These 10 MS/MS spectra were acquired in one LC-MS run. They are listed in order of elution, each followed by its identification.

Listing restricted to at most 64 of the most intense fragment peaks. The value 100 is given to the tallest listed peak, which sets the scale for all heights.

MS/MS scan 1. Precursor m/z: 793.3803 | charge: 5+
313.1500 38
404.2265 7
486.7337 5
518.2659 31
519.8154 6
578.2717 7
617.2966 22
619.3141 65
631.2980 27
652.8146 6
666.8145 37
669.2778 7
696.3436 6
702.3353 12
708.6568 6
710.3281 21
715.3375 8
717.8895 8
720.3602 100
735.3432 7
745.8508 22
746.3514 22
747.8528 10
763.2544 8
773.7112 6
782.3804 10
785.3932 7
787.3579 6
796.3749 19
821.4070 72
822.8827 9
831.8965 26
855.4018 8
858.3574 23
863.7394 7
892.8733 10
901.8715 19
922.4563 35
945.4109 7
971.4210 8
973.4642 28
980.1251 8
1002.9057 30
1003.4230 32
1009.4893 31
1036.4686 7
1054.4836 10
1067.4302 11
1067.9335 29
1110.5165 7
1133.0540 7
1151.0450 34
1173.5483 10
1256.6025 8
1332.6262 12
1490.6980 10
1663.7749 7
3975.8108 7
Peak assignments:
mz,ion
404.2265,y3
518.2659,y4
619.3141,y5
720.3602,y6
821.4070,y7
922.4563,y8
1009.4893,y9
735.3432,y21^3+
1151.0450,y22^2+
796.3749,b17^2+
831.8965,b18^2+
313.1500,b4-H2O
822.8827,b18-H2O^2+
1663.7749,b35-H2O^2+
Top hit: TASAPTTVSHGTAQSGHAPPPPSHTTTSSTTSTTTTNTQR [90%]
Molecular formula: C161H260N52O65
Share of listed intensity explained: 46%
Organism: Phaeodactylum tricornutum
Precursor neutral mass: 3961.865 Da

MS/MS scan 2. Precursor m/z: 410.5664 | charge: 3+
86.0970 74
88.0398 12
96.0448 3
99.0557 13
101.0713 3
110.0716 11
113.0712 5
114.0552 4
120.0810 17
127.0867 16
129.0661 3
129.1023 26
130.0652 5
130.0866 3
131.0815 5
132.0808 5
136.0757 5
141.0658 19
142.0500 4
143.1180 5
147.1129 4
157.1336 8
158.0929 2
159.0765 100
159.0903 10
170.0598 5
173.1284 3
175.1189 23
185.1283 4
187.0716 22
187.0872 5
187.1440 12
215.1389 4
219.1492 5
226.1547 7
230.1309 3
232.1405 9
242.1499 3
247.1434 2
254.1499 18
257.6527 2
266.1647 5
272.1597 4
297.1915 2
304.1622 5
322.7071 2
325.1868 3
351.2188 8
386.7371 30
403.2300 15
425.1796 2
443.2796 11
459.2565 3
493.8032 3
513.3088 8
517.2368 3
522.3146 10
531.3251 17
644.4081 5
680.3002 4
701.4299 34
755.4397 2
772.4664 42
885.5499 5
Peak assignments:
mz,ion
175.1189,y1
304.1622,y2
403.2300,y3
531.3251,y4
266.1647,y4^2+
644.4081,y5
322.7071,y5^2+
701.4299,y6
351.2188,y6^2+
772.4664,y7
386.7371,y7^2+
885.5499,y8
443.2796,y8^2+
493.8032,y9^2+
522.3146,y10^2+
187.0716,b2
158.0929,y1-NH3
513.3088,y4-H2O
257.6527,y4-NH3^2+
755.4397,y7-NH3
88.0398,a1
159.0765,a2
101.0713,int AG-CO
129.0661,int AG
157.1336,int IA-CO
185.1283,int IA
187.1440,int TI-CO
215.1389,int TI
242.1499,int IAG
254.1499,int GTI-H2O
272.1597,int GTI
86.0970,L/I immonium
Top hit: DAGTIAGLKVER [99%]
Molecular formula: C52H92N16O18
Share of listed intensity explained: 70%
Organism: Phaeodactylum tricornutum
Precursor neutral mass: 1228.677 Da

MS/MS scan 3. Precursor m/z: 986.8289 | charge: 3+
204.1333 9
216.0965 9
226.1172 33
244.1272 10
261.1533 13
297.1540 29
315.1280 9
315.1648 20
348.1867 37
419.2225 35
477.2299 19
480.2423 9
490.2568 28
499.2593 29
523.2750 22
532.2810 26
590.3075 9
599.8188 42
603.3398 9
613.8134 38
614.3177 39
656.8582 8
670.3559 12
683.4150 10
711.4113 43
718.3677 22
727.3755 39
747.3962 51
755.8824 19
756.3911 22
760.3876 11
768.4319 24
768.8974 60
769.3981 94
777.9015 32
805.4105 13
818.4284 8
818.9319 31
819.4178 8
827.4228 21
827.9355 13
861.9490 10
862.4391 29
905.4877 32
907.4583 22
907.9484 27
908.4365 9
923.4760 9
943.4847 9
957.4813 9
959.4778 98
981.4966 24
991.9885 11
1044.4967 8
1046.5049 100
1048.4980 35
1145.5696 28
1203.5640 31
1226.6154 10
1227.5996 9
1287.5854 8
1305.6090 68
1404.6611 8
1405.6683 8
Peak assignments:
mz,ion
204.1333,y2
261.1533,y3
348.1867,y4
419.2225,y5
490.2568,y6
603.3398,y7
747.3962,y9
959.4778,y11
480.2423,y11^2+
1046.5049,y12
1145.5696,y13
1305.6090,y14
1404.6611,y15
499.2593,b4
711.4113,b6
768.4319,b7
905.4877,b8
532.2810,b10^2+
1226.6154,b11
613.8134,b11^2+
670.3559,b12^2+
727.3755,b13^2+
777.9015,b14^2+
827.4228,b15^2+
907.4583,b16^2+
244.1272,y3-NH3
1287.5854,y14-H2O
523.2750,b10-H2O^2+
718.3677,b13-H2O^2+
768.8974,b14-H2O^2+
769.3981,b14-NH3^2+
818.4284,b15-H2O^2+
818.9319,b15-NH3^2+
991.9885,b18-NH3^2+
683.4150,a6
216.0965,int NT
297.1540,int NTV-H2O
315.1648,int NTV
614.3177,b11^2+ iso1
1405.6683,y15 iso1
Top hit: LRNDLVGHTGYLNTVC[Carbamidomethyl]VSPDGSLAASGGK [99%]
Molecular formula: C125H204N38O43S
Share of listed intensity explained: 74%
Organism: Phaeodactylum tricornutum
Precursor neutral mass: 2957.465 Da

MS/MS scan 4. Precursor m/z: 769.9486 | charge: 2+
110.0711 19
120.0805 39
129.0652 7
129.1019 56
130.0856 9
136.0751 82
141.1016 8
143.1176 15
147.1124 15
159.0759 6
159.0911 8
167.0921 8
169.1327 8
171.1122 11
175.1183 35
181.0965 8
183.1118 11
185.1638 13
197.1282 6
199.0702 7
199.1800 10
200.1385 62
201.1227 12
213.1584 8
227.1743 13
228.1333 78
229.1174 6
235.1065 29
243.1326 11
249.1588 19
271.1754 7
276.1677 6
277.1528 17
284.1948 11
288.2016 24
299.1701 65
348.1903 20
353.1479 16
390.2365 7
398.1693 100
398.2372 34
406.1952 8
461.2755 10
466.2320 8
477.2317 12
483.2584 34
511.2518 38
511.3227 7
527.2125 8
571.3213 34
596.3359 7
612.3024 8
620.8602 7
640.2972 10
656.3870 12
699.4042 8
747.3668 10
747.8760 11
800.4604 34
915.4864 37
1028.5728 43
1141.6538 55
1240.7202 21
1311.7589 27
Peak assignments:
mz,ion
175.1183,y1
288.2016,y2
571.3213,y5
800.4604,y7
915.4864,y8
1028.5728,y9
1141.6538,y10
1240.7202,y11
620.8602,y11^2+
1311.7589,y12
656.3870,y12^2+
228.1333,b2
299.1701,b3
398.2372,b4
511.3227,b5
200.1385,a2
271.1754,a3
143.1176,int AV-CO
171.1122,int AV
185.1638,int VL-CO
199.1800,int LL-CO
201.1227,int LD-CO
213.1584,int VL
227.1743,int LL
229.1174,int LD
243.1326,int EI
284.1948,int IAV
Top hit: NIAVLLDTKGPEIR [99%]
Molecular formula: C68H119N19O21
Share of listed intensity explained: 50%
Organism: Phaeodactylum tricornutum
Precursor neutral mass: 1537.883 Da

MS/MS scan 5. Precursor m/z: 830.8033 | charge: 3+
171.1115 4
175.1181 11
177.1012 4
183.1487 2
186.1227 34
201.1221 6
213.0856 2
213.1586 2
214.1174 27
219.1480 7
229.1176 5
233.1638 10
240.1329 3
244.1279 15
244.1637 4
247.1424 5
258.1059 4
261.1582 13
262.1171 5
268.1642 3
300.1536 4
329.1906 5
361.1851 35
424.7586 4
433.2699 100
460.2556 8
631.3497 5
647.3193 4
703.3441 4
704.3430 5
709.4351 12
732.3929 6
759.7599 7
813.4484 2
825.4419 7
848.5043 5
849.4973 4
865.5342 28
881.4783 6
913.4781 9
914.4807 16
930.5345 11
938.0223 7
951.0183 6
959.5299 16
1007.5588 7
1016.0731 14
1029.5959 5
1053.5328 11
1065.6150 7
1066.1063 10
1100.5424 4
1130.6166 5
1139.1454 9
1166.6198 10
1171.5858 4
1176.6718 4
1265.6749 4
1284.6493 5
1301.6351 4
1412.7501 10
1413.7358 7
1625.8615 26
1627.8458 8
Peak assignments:
mz,ion
175.1181,y1
329.1906,y3
865.5342,y8
433.2699,y8^2+
959.5299,y18^2+
1016.0731,y19^2+
1065.6150,y20^2+
1139.1454,y21^2+
759.7599,y21^3+
214.1174,b2
361.1851,b3
460.2556,b4
1284.6493,b12
1625.8615,b15
848.5043,y8-NH3
424.7586,y8-NH3^2+
951.0183,y18-NH3^2+
1007.5588,y19-NH3^2+
1130.6166,y21-NH3^2+
186.1227,a2
171.1115,int IG
201.1221,int DI-CO
213.0856,int PD
213.1586,int VI
219.1480,int VF-CO
229.1176,int DI
247.1424,int VF
268.1642,int PAV
Top hit: NVFVIGATNRPDILDPAVIRPGR [90%]
Molecular formula: C111H184N34O31
Share of listed intensity explained: 61%
Organism: Phaeodactylum tricornutum
Precursor neutral mass: 2489.388 Da

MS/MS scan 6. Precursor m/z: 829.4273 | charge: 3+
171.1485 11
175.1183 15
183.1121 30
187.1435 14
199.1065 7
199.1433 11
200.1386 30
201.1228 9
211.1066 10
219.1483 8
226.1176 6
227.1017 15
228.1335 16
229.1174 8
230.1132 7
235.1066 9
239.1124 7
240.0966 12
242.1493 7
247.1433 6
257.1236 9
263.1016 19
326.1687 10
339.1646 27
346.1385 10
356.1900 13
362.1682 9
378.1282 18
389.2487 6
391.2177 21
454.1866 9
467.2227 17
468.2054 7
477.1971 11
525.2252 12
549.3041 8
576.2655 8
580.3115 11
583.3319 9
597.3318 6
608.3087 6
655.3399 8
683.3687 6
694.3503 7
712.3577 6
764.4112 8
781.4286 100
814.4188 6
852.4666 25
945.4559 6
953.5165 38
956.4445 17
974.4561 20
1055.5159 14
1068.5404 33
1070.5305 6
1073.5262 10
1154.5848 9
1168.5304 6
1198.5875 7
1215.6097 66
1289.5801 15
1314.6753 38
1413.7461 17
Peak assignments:
mz,ion
175.1183,y1
389.2487,y3
583.3319,y5
781.4286,y7
391.2177,y7^2+
852.4666,y8
953.5165,y9
1068.5404,y10
1215.6097,y11
608.3087,y11^2+
1314.6753,y12
1413.7461,y13
814.4188,y15^2+
228.1335,b2
356.1900,b3
597.3318,b5
712.3577,b6
974.4561,b8
1073.5262,b9
764.4112,y7-NH3
1198.5875,y11-NH3
211.1066,b2-NH3
339.1646,b3-NH3
467.2227,b4-NH3
580.3115,b5-NH3
694.3503,b6-H2O
956.4445,b8-H2O
1055.5159,b9-H2O
1154.5848,b10-H2O
200.1386,a2
171.1485,int VV-CO
199.1065,int PT
199.1433,int VV
201.1228,int LD-CO
219.1483,int VF-CO
229.1174,int LD
235.1066,int DF-CO
239.1124,int HT
242.1493,int QL
247.1433,int VF
257.1236,int QQ
263.1016,int DF
362.1682,int FDV
378.1282,int DFD
477.1971,int DFDV
Top hit: QVQQLDFDVVVFDTAPTGHTLR [99%]
Molecular formula: C111H172N30O35
Share of listed intensity explained: 79%
Organism: Phaeodactylum tricornutum
Precursor neutral mass: 2485.260 Da

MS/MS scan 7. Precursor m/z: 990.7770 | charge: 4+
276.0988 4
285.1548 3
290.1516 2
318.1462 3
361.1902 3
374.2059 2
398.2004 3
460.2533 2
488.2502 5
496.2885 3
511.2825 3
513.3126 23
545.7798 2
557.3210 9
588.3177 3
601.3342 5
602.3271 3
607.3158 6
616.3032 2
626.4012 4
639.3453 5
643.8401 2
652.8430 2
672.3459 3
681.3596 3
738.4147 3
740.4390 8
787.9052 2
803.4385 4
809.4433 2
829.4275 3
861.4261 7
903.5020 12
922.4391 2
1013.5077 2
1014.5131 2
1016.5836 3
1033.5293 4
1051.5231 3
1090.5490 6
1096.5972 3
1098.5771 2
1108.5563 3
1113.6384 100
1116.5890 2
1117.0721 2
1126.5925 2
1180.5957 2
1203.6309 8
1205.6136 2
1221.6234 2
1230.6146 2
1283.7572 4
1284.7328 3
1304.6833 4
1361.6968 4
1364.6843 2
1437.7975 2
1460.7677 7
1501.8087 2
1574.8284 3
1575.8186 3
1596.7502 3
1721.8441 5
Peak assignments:
mz,ion
513.3126,y4
626.4012,y5
740.4390,y6
903.5020,y7
1016.5836,y8
1113.6384,y9
557.3210,y9^2+
1283.7572,y11
1501.8087,y13
607.3158,b5
803.4385,b7
1033.5293,b9
1090.5490,b10
545.7798,b10^2+
1203.6309,b11
602.3271,b11^2+
1304.6833,b12
652.8430,b12^2+
1361.6968,b13
681.3596,b13^2+
1460.7677,b14
1574.8284,b15
787.9052,b15^2+
1721.8441,b16
861.4261,b16^2+
1180.5957,b22^2+
496.2885,y4-NH3
643.8401,b12-H2O^2+
672.3459,b13-H2O^2+
1051.5231,b20-NH3^2+
1221.6234,b23-NH3^2+
276.0988,int AM[Oxidation]G
318.1462,int VAM[Oxidation]
374.2059,int PLY
398.2004,int PATQ
488.2502,int PLYN
511.2825,int PATQL
601.3342,int PLYNI
639.3453,int PATQLQ
1575.8186,b15 iso1
Top hit: LQVEHPVTEGITGVNM[Oxidation]PATQLQVAM[Oxidation]GIPLYNIPQIR [99%]
Molecular formula: C175H287N47O53S2
Share of listed intensity explained: 83%
Organism: Phaeodactylum tricornutum
Precursor neutral mass: 3959.079 Da

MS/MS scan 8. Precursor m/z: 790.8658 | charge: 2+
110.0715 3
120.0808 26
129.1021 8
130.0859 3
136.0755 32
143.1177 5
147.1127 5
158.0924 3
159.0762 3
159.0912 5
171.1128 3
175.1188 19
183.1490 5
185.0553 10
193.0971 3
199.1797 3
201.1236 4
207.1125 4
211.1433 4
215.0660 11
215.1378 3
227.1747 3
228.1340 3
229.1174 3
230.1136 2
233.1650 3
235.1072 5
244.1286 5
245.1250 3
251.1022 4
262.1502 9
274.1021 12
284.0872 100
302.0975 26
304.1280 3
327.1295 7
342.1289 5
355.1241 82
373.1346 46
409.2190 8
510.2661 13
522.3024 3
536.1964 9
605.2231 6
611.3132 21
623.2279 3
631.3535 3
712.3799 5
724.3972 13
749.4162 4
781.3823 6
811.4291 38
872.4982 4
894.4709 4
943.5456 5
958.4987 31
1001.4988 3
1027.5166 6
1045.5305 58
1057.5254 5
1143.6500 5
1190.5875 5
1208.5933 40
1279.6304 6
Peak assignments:
mz,ion
175.1188,y1
262.1502,y2
409.2190,y3
510.2661,y4
611.3132,y5
724.3972,y6
811.4291,y7
958.4987,y8
1045.5305,y9
1208.5933,y10
1279.6304,y11
215.0660,b2
302.0975,b3
373.1346,b4
536.1964,b5
623.2279,b6
158.0924,y1-NH3
245.1250,y2-NH3
1027.5166,y9-H2O
1190.5875,y10-H2O
284.0872,b3-H2O
355.1241,b4-H2O
605.2231,b6-H2O
274.1021,a3
159.0762,int SA
201.1236,int SL
207.1125,int AY-CO
215.1378,int LT
235.1072,int AY
251.1022,int YS
120.0808,F immonium
136.0755,Y immonium
Top hit: [Acetyl]-GDSAYSFSLTTFSR [99%]
Molecular formula: C70H101N17O25
Share of listed intensity explained: 83%
Organism: Phaeodactylum tricornutum
Precursor neutral mass: 1579.717 Da

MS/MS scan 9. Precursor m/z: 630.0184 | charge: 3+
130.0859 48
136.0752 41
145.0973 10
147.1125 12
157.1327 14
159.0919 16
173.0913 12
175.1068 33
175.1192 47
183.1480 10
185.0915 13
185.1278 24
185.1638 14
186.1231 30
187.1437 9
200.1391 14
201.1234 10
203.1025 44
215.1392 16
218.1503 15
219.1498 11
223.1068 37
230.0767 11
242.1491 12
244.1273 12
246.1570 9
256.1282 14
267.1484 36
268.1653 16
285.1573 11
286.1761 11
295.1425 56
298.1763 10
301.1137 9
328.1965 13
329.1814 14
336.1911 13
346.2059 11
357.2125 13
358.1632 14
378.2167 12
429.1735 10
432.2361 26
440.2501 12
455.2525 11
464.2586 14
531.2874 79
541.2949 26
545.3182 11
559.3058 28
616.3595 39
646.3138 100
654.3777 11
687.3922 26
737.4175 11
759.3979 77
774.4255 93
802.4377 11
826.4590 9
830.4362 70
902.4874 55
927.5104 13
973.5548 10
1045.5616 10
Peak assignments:
mz,ion
147.1125,y1
218.1503,y2
346.2059,y3
531.2874,y6
646.3138,y7
759.3979,y8
830.4362,y9
203.1025,b2
559.3058,b6
130.0859,y1-NH3
200.1391,y2-H2O
201.1234,y2-NH3
328.1965,y3-H2O
329.1814,y3-NH3
185.0915,b2-H2O
298.1763,b3-H2O
541.2949,b6-H2O
654.3777,b7-H2O
826.4590,b9-H2O
927.5104,b10-H2O
175.1068,a2
145.0973,int TA-CO
157.1327,int AI-CO
173.0913,int TA
185.1278,int AI
187.1437,int TL-CO
215.1392,int TL
230.0767,int DGG
244.1273,int TAA
268.1653,int LTA-H2O
286.1761,int LTA
301.1137,int DGGA
357.2125,int LTAA
Top hit: TTLTAAITATLALDGGAQAK [90%]
Molecular formula: C81H142N22O29
Share of listed intensity explained: 53%
Organism: Phaeodactylum tricornutum
Precursor neutral mass: 1887.033 Da

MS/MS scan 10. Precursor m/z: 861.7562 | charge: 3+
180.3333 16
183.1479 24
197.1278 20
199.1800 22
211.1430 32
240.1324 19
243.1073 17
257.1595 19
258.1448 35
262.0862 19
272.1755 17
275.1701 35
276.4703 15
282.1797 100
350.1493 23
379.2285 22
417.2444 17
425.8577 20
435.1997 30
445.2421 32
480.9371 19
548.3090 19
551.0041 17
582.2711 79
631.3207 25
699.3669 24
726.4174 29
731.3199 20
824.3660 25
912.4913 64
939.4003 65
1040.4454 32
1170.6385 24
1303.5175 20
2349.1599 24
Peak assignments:
mz,ion
275.1701,y2
435.1997,y3
582.2711,y4
824.3660,y6
939.4003,y7
1040.4454,y8
282.1797,b3
379.2285,b4
726.4174,b7
912.4913,b8
257.1595,y2-H2O
258.1448,y2-NH3
183.1479,int PL-CO
211.1430,int PL
243.1073,int QN
262.0862,int TC[Carbamidomethyl]
350.1493,int YW
445.2421,int PAIY
631.3207,int PAIYW
Top hit: APLPAIYWLSGLTC[Carbamidomethyl]TDQNFC[Carbamidomethyl]QK [90%]
Molecular formula: C116H175N29O34S2
Share of listed intensity explained: 69%
Organism: Phaeodactylum tricornutum
Precursor neutral mass: 2582.247 Da

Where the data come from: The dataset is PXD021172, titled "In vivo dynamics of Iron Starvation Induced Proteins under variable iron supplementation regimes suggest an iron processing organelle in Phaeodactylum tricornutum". Species sampled: Phaeodactylum tricornutum. The sample: material: cells. Peptides were generated by digestion with trypsin. The mass spectrometer used for acquisition was Q Exactive Plus.